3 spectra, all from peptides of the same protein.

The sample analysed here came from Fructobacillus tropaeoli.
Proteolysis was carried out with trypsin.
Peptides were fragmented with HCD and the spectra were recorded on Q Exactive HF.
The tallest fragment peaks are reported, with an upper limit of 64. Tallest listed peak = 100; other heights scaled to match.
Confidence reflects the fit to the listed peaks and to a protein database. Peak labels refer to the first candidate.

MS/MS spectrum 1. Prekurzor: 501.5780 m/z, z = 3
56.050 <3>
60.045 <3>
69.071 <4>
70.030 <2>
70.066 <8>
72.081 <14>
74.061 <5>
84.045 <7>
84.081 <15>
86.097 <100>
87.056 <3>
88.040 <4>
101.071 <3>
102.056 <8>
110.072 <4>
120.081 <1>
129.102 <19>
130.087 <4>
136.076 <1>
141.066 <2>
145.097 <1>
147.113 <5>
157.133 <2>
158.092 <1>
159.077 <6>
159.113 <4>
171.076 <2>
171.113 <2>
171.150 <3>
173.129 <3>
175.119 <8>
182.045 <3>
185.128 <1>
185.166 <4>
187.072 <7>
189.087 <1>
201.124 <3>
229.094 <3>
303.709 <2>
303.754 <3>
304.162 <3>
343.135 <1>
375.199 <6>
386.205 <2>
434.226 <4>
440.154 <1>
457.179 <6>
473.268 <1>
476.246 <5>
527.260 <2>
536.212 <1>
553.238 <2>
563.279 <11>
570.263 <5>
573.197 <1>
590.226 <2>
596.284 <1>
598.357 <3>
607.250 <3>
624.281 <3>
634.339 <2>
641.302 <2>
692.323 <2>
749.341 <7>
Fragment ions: 175.119 y1+ +R | 304.162 y2+ +E | 375.199 y3+ +A | 476.246 y4+ +T | 563.279 y5+ +S | 692.323 y6+ +E | 749.341 y7+ +G | 229.094 b2+ +NN | 343.135 b3+ +N | 457.179 b4+ +N | 570.263 b5+ +L | 641.302 b6+ +A | 158.092 y1-NH3+ | 440.154 b4-NH3+ | 553.238 b5-NH3+ | 624.281 b6-NH3+ | 87.056 a1+ | 157.133 LA-CO internal | 159.077 GE-CO internal | 171.076 ST-H2O internal | 171.113 IG internal | 185.128 LA internal | 187.072 GE internal | 189.087 ST internal | 60.045 Imm-S | 74.061 Imm-T | 84.045 Imm-E-H2O | 86.097 Imm-L/I | 102.056 Imm-E
Peptide call: NNNNLAIGESTAER (confidence 0.99)

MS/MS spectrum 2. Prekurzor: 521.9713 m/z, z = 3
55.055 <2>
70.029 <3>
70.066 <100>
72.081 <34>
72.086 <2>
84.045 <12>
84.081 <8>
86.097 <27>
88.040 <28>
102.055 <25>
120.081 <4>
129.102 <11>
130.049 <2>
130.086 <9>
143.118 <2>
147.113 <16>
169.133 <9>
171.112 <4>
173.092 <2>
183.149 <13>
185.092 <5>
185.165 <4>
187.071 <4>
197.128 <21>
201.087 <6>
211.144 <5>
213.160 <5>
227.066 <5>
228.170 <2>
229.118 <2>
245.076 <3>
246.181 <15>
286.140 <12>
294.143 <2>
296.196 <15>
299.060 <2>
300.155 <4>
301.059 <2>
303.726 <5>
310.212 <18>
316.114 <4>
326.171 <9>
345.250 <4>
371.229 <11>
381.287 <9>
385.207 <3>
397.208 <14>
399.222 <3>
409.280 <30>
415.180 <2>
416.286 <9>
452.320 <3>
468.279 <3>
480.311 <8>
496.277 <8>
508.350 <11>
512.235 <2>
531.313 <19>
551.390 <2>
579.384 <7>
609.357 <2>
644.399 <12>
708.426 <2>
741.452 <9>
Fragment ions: 147.113 y1+ +K | 246.181 y2+ +V | 345.250 y3+ +V | 416.286 y4+ +A | 531.313 y5+ +D | 644.399 y6+ +L | 741.452 y7+ +P | 371.229 y7++ | 197.128 b2+ +VP | 296.196 b3+ +V | 409.280 b4+ +I | 508.350 b5+ +V | 579.384 b6+ +A | 708.426 b7+ +E | 129.102 y1-H2O+ | 130.086 y1-NH3+ | 228.170 y2-H2O+ | 169.133 a2+ | 381.287 a4+ | 551.390 a6+ | 143.118 VA-CO internal | 171.112 VA internal | 173.092 AE-CO internal | 183.149 PL-CO internal | 185.165 VI-CO internal | 187.071 DA internal | 201.087 AE internal | 211.144 PL internal | 213.160 VI internal | 227.066 ED-H2O internal | 229.118 LD internal | 245.076 ED internal | 286.140 DAV internal | 300.155 VAE internal | 310.212 PVI internal | 316.114 AED internal | 326.171 DPL internal | 385.207 DAVV internal | 397.208 PLDA internal | 399.222 LDAV internal | 415.180 VAED internal | 496.277 PLDAV internal | 609.357 PVIVAE internal | 70.066 Imm-P | 72.081 Imm-V | 84.045 Imm-E-H2O | 84.081 Imm-K-NH3 | 86.097 Imm-L/I | 88.040 Imm-D | 102.055 Imm-E
Peptide call: VPVIVAEDPLDAVVK (confidence 0.99)

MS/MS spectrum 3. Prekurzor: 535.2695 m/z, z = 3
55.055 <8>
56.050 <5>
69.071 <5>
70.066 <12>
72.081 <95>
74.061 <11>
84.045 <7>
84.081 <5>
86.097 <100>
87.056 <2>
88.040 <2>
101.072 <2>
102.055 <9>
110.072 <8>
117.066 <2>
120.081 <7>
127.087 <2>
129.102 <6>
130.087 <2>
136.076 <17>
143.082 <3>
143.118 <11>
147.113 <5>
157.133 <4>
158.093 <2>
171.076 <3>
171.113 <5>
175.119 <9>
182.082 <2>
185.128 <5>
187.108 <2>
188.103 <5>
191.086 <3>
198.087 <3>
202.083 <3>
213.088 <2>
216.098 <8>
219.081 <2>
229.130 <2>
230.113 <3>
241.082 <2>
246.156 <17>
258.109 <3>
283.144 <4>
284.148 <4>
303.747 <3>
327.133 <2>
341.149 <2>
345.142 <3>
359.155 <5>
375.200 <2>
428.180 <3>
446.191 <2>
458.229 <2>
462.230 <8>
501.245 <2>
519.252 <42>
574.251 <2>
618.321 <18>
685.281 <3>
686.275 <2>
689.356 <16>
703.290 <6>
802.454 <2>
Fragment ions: 175.119 y1+ +R | 246.156 y2+ +A | 375.200 y3+ +E | 188.103 y3++ | 462.230 y4+ +S | 519.252 y5+ +G | 618.321 y6+ +V | 689.356 y7+ +A | 216.098 b2+ +NT | 345.142 b3+ +E | 446.191 b4+ +T | 574.251 b5+ +Q | 703.290 b6+ +E | 158.093 y1-NH3+ | 229.130 y2-NH3+ | 501.245 y5-H2O+ | 198.087 b2-H2O+ | 327.133 b3-H2O+ | 428.180 b4-H2O+ | 685.281 b6-H2O+ | 87.056 a1+ | 143.118 AV-CO internal | 157.133 IA-CO internal | 171.113 AV internal | 185.128 IA internal | 230.113 TQ internal | 258.109 QE internal | 341.149 ETQ-H2O internal | 359.155 ETQ internal | 72.081 Imm-V | 74.061 Imm-T | 84.045 Imm-E-H2O | 86.097 Imm-L/I | 101.072 Imm-Q | 102.055 Imm-E
Peptide call: NTETQEVIAVGSEAR (confidence 0.99)

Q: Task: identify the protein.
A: Cell shape-determining protein MreB (mreB, A0ABM9MQR5).

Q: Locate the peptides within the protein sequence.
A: NTETQEVIAVGSEAR (39-53), NNNNLAIGESTAER (195-208), VPVIVAEDPLDAVVK (306-320).

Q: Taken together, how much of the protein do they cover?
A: They cover 13% of the protein, 44 of its 335 residues.